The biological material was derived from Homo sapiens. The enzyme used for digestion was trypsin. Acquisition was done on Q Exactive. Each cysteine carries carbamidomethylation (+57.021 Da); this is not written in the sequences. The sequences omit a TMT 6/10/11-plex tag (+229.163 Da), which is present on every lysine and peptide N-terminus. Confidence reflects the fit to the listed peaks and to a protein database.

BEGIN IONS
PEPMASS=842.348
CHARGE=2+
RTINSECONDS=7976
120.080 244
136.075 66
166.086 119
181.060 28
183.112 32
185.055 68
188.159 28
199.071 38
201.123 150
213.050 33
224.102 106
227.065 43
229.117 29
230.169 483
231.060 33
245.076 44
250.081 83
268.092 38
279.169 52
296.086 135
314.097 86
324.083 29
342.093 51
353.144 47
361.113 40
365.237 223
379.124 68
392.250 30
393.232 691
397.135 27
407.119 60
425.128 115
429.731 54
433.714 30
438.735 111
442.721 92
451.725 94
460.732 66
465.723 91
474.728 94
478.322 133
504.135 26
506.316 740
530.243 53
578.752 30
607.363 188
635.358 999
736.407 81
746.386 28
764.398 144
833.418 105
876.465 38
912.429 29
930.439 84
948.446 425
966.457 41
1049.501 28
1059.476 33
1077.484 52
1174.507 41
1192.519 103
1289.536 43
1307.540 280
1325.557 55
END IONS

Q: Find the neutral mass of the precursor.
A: That works out to 1682.681 Da: (m/z − 1.00728) × 2.

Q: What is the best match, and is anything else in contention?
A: YLEES[Phospho]DEDDLF (confidence 99%)

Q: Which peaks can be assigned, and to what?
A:
120.080 imm. F
136.075 imm. Y
166.086 y1
201.123 internal DL-CO
227.065 internal DE-H2O
229.117 internal DL
230.169 intact tag
231.060 internal DD
245.076 internal DE
279.169 y2
365.237 a1
393.232 b1
478.322 a2
506.316 b2
607.363 a3
635.358 b3
736.407 a4
746.386 b4-H2O
764.398 b4
833.418 b5-H3PO4
948.446 b6-H3PO4
1077.484 b7-H3PO4
1192.519 b8-H3PO4
1307.540 b9-H3PO4

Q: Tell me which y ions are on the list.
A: y1 and y2.